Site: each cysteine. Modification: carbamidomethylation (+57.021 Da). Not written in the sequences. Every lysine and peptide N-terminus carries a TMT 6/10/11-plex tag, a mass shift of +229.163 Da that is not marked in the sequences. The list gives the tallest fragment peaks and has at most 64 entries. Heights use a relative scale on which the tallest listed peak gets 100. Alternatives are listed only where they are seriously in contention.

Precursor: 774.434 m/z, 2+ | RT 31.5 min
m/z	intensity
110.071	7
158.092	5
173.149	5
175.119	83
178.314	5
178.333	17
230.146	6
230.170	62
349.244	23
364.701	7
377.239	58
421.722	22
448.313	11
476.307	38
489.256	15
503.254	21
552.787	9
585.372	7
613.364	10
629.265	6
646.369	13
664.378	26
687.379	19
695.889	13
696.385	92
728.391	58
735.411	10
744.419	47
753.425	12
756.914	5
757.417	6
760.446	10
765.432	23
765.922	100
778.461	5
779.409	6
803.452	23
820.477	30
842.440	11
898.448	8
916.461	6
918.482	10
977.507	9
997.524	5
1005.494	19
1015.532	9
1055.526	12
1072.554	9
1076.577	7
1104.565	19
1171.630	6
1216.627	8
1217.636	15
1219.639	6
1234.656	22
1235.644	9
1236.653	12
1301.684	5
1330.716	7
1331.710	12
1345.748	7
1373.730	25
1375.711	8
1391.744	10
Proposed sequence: FVHDNYVIRR
Chance of being right: 99%
Backbone bonds with an ion: 9 of 9; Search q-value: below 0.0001; Protein: Carbamoyl-phosphate synthase [ammonia], mitochondrial (CPS1, P31327); Position in protein: 1445-1454; Measured neutral mass: 1546.853 Da; Order taken from the database: none
Fragment ions:
110.071	7	immonium H
158.092	5	y1-NH3
173.149	5	?
175.119	83	y1
178.314	5	?
178.333	17	?
230.146	6	?
230.170	62	whole tag
349.244	23	a1
364.701	7	?
377.239	58	b1
421.722	22	b5++
448.313	11	a2
476.307	38	b2
489.256	15	?
503.254	21	b6++
552.787	9	b7++
585.372	7	a3
613.364	10	b3
629.265	6	?
646.369	13	?
664.378	26	?
687.379	19	b9++
695.889	13	?
696.385	92	?
728.391	58	b4
735.411	10	?
744.419	47	?
753.425	12	?
756.914	5	?
757.417	6	?
760.446	10	?
765.432	23	precursor-H2O++
765.922	100	precursor-NH3++
778.461	5	?
779.409	6	?
803.452	23	y6-NH3
820.477	30	y6
842.440	11	b5
898.448	8	?
916.461	6	?
918.482	10	y7-NH3
977.507	9	a6
997.524	5	?
1005.494	19	b6
1015.532	9	?
1055.526	12	y8-NH3
1072.554	9	y8
1076.577	7	a7
1104.565	19	b7
1171.630	6	y9
1216.627	8	?
1217.636	15	b8
1219.639	6	?
1234.656	22	?
1235.644	9	?
1236.653	12	?
1301.684	5	?
1330.716	7	?
1331.710	12	?
1345.748	7	a9
1373.730	25	b9
1375.711	8	?
1391.744	10	?

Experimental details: Species of origin: Homo sapiens. Sample details: material: cultured cells. Proteolysis was carried out with trypsin. Mass spectrometer Orbitrap Fusion Lumos, fragmentation HCD.